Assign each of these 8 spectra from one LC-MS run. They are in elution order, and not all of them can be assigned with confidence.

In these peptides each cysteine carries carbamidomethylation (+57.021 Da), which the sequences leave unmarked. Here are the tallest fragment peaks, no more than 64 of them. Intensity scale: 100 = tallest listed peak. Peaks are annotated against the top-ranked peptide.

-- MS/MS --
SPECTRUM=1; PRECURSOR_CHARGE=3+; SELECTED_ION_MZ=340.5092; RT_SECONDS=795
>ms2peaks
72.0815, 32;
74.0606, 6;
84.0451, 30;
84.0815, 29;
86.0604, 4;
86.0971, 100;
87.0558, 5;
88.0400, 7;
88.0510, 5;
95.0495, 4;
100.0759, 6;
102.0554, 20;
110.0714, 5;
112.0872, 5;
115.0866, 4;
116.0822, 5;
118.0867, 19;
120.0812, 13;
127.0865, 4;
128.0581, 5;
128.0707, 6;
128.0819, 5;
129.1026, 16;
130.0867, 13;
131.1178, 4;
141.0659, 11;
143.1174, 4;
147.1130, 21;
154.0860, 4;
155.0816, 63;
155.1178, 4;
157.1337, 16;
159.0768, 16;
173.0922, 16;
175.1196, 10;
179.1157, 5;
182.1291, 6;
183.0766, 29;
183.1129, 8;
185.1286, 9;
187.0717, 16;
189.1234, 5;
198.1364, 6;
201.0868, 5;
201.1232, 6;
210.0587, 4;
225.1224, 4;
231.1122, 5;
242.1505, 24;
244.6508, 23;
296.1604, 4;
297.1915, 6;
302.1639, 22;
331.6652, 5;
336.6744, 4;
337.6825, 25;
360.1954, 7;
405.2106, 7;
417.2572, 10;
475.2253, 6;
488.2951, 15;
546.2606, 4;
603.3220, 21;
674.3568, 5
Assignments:
- 147.1130: y1 +K
- 74.0606: y1 2+
- 488.2951: y4 +NAR
- 244.6508: y4 2+
- 603.3220: y5 +D
- 302.1639: y5 2+
- 201.1232: b2 +SI
- 129.1026: y1-H2O
- 130.0867: y1-NH3
- 179.1157: y3-NH3 2+
- 183.1129: b2-H2O
- 84.0815: imm K-NH3
- 86.0971: imm L/I
- 87.0558: imm N
- 88.0400: imm D
- 112.0872: imm R-NH3
Interpretation: SITDDNARK [45%]

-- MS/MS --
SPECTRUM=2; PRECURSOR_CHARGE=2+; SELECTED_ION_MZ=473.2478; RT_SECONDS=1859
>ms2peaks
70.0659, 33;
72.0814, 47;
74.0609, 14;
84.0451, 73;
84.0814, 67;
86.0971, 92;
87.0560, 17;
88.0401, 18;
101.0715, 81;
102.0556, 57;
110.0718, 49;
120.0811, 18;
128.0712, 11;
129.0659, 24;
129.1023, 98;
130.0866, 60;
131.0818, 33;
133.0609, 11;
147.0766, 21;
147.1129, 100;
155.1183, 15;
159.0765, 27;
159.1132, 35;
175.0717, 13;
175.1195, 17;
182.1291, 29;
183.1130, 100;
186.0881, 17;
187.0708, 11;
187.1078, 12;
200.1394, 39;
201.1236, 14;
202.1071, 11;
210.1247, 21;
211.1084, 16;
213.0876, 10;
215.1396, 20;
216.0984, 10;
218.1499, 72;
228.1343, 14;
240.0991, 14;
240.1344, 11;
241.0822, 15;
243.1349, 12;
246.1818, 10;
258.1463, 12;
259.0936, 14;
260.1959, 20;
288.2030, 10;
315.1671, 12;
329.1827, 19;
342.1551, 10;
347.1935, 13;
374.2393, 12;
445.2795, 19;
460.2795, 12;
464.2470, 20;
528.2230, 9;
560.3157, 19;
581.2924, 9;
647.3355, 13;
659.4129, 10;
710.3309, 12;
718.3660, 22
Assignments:
- 147.1129: y1 +K
- 218.1499: y2 +A
- 347.1935: y3 +E
- 460.2795: y4 +L
- 718.3660: y6 +EE
- 228.1343: b2 +QV
- 129.1023: y1-H2O
- 130.0866: y1-NH3
- 201.1236: y2-NH3
- 210.1247: b2-H2O
- 211.1084: b2-NH3
- 581.2924: b5-H2O
- 710.3309: b6-H2O
- 101.0715: a1
- 200.1394: a2
- 329.1827: a3
- 464.2470: precursor-H2O 2+
- 72.0814: imm V
- 84.0451: imm E-H2O
- 84.0814: imm K-NH3
- 86.0971: imm L/I
- 102.0556: imm E
Interpretation: QVEELEAK [90%]
Modifications: none | Formula: C40H68N10O16 | Share of listed intensity explained: 55% | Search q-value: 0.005 | From protein: Myosin-2 (myo-2, P12845)

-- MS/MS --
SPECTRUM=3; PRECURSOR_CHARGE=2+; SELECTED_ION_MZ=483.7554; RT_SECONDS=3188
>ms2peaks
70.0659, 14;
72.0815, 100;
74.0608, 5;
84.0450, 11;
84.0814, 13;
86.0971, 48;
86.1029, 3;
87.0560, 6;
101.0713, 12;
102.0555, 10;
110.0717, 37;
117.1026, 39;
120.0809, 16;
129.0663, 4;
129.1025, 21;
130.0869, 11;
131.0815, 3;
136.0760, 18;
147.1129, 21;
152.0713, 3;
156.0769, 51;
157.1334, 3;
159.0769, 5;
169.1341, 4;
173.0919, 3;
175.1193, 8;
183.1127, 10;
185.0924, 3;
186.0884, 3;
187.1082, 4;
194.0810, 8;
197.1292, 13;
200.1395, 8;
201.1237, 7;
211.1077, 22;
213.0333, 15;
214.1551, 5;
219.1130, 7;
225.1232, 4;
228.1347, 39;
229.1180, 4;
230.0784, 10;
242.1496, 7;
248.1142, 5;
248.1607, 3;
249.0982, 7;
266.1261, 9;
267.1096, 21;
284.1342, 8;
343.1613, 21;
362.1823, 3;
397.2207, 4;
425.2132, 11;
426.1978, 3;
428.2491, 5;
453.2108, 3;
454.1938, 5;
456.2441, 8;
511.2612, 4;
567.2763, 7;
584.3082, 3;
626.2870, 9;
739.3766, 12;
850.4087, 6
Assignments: none
Interpretation: unknown

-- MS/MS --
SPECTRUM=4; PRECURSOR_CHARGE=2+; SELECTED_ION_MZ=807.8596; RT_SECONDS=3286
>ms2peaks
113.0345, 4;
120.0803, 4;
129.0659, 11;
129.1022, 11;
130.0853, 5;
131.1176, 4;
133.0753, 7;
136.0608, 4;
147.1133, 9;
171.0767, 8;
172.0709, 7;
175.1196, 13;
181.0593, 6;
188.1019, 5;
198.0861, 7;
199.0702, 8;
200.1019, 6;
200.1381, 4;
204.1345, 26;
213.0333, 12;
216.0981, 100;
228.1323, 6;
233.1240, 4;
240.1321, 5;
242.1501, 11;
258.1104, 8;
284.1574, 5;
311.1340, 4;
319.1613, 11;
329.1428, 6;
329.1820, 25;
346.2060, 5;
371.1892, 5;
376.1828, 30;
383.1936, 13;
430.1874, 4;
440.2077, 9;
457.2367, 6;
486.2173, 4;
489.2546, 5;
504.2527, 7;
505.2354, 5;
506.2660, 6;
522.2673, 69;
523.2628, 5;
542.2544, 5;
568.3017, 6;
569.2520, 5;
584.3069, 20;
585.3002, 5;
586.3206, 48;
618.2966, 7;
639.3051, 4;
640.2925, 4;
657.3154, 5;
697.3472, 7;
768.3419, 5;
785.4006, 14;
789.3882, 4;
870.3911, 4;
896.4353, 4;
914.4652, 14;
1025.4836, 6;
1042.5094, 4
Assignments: none
Interpretation: none found

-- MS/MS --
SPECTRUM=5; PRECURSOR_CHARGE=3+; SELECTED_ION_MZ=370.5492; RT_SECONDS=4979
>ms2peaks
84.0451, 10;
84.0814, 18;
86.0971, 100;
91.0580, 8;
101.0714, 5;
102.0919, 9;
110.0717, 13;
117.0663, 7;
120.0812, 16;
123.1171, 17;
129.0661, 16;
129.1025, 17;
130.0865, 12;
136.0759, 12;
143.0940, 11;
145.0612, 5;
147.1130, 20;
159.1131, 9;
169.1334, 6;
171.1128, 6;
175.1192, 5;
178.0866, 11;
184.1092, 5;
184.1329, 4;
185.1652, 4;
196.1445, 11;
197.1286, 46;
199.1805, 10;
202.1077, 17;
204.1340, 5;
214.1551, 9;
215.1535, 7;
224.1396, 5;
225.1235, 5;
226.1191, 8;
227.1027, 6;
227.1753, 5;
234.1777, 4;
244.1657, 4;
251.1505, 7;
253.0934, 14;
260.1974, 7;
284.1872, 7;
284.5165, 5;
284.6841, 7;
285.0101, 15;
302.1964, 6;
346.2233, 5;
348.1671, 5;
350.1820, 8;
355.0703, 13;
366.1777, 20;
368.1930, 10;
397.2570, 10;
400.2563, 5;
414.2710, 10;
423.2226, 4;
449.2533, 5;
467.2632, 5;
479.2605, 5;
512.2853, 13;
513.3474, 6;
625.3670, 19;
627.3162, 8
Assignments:
- 147.1130: y1 +K
- 260.1974: y2 +L
- 397.2570: y3 +H
- 512.2853: y4 +D
- 625.3670: y5 +L
- 129.1025: y1-H2O
- 130.0865: y1-NH3
- 224.1396: b2-H2O
- 225.1235: b2-NH3
- 368.1930: b4-H2O
- 467.2632: b5-H2O
- 101.0714: a1
- 214.1551: a2
- 366.1777: internal-LDH
- 479.2605: internal-LDHL
- 84.0451: imm Q-NH3
- 84.0814: imm K-NH3
- 86.0971: imm L/I
- 110.0717: imm H
Interpretation: QIGSVLDHLK [99%]
Modifications: none | Formula: C49H84N14O15 | Share of listed intensity explained: 43% | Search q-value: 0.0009 | From protein: ATPase morc-1 (morc-1, Q23243)

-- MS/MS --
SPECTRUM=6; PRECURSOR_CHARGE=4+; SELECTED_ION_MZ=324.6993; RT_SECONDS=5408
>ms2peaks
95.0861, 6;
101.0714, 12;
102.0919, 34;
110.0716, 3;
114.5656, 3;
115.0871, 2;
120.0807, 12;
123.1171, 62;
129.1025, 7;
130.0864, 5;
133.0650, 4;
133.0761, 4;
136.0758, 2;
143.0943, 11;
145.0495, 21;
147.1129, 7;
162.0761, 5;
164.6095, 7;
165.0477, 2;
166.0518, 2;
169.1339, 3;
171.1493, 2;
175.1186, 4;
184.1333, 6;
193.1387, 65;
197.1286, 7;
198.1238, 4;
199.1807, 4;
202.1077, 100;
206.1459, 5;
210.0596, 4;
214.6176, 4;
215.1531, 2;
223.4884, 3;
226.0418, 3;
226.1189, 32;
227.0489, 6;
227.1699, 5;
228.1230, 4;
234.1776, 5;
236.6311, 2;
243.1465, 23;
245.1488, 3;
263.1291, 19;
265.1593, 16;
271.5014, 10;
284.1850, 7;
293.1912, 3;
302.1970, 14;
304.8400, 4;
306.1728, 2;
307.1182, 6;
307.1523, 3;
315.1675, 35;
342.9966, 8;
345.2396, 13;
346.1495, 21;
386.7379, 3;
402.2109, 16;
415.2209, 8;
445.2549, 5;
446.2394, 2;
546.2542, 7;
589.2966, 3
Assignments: none
Interpretation: not identified

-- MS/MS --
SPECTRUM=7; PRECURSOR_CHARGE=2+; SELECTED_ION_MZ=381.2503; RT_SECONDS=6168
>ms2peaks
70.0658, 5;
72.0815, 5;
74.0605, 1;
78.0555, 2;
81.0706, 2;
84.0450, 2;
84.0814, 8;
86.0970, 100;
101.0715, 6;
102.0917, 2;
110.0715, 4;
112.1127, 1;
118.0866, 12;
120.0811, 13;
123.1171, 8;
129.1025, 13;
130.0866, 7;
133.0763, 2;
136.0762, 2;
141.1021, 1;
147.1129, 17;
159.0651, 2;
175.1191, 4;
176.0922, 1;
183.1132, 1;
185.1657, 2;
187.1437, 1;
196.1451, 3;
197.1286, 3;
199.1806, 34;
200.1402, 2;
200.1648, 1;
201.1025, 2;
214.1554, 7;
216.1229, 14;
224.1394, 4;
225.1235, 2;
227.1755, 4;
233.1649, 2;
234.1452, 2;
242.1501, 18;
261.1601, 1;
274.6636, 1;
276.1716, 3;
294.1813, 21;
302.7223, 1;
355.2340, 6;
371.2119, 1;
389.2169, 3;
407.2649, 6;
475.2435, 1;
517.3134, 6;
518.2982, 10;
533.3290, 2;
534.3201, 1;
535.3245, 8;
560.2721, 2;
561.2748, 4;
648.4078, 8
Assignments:
- 147.1129: y1 +K
- 407.2649: y3 +FI
- 535.3245: y5 +AG
- 648.4078: y6 +L
- 227.1755: b2 +IL
- 355.2340: b4 +AG
- 129.1025: y1-H2O
- 130.0866: y1-NH3
- 518.2982: y5-NH3
- 199.1806: a2
- 233.1649: internal-FI-CO
- 242.1501: internal-LAG
- 261.1601: internal-FI
- 389.2169: internal-LAGF
- 84.0814: imm K-NH3
- 86.0970: imm L/I
- 120.0811: imm F
Interpretation: ILAGFIK [30%]; LIALGFK [15%]

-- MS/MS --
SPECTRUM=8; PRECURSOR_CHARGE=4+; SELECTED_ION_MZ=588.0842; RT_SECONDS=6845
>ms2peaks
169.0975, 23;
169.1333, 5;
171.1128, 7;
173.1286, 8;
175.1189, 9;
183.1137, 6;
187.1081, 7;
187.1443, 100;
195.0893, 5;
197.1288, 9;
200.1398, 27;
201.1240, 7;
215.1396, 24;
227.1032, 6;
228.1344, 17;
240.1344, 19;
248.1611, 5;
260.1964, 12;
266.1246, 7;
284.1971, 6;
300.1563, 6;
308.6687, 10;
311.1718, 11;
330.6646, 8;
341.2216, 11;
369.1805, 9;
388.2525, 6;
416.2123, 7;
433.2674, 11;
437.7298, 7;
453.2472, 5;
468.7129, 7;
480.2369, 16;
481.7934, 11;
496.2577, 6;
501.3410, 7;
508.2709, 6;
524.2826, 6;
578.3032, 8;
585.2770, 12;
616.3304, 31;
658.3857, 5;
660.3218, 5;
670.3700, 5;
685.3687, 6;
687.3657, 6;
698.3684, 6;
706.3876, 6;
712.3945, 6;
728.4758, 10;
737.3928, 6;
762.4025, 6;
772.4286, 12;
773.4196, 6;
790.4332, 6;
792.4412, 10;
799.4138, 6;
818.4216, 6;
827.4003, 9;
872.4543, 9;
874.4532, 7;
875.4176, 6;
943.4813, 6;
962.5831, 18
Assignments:
- 260.1964: y2 +LK
- 388.2525: y3 +Q
- 501.3410: y4 +L
- 728.4758: y6 +NI
- 433.2674: y7 2+ +H
- 962.5831: y8 +P
- 481.7934: y8 2+
- 712.3945: y20 3+
- 215.1396: b2 +TI
- 737.3928: b8
- 874.4532: b9 +H
- 437.7298: b9 2+
- 197.1288: b2-H2O
- 578.3032: b12-H2O 2+
- 685.3687: b14-H2O 2+
- 187.1443: a2
- 266.1246: internal-AGH
- 300.1563: internal-LGE
- 341.2216: internal-NIL
Interpretation: TIAGHGTVHLGEITPHNILQLK [90%]
Modifications: none | Formula: C105H173N31O30 | Share of listed intensity explained: 40% | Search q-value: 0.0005 | From protein: N-terminal methionine N(alpha)-acetyltransferase NatE (CELE_F40F4.7, Q20220)

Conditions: Organisms in this study: Caenorhabditis elegans and Homo sapiens. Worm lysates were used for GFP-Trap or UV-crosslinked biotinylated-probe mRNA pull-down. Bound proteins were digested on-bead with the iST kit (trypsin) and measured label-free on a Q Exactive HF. Peptides were generated by digestion with trypsin. Acquired on Q Exactive HF with HCD.